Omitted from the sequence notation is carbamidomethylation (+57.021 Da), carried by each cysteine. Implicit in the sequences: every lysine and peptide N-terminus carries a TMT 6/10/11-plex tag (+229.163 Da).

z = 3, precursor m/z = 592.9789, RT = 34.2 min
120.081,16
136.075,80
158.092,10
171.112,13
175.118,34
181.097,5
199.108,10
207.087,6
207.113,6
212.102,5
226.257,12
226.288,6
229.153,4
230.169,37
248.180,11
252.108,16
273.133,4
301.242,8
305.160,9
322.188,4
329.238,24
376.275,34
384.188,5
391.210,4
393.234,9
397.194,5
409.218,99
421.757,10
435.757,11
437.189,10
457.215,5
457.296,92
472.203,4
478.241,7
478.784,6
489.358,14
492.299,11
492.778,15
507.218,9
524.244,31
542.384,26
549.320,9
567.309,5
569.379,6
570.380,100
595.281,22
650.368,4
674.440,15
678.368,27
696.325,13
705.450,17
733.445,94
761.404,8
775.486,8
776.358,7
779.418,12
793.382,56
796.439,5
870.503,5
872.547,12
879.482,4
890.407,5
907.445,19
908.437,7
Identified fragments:
120.08 Imm-F
136.08 Imm-Y
158.09 y1-NH3
171.11 PT-CO internal
175.12 y1
181.10 PT-H2O internal
199.11 PT internal
212.10 NP internal
230.17 tag ion
252.11 HN internal
301.24 a1
305.16 y2-NH3
322.19 y2
329.24 b1
384.19 NPTA internal
391.21 y3-H2O
397.19 y7++
409.22 y3
435.76 b5++
457.30 b2
472.20 PTAN(deam)S internal
492.78 b6++
507.22 y4-NH3
524.24 y4
542.38 a3
570.38 b3
595.28 y5
696.33 y6
705.45 a4
733.45 b4
776.36 y7-NH3
793.38 y7
870.50 b5
890.41 y8-NH3
Candidate peptides: {"VQIYHNPTAN(deam)SFR": "99%"}
Elemental formula: C77[13C]4H122N21[15N]O23 | Calculated monoisotopic mass: 1775.9158 Da | Error: -0.5 ppm | Matched intensity: 75% | Cleavages seen: 12 of 12 | Source protein: Vasodilator-stimulated phosphoprotein (VASP, P50552) | Protein's organism: Homo sapiens | Order not shown by the fragments: none

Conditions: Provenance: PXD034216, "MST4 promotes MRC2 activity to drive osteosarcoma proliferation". The sample was obtained from Homo sapiens. Enzyme: trypsin. Instrument = Orbitrap Fusion; fragmentation = HCD.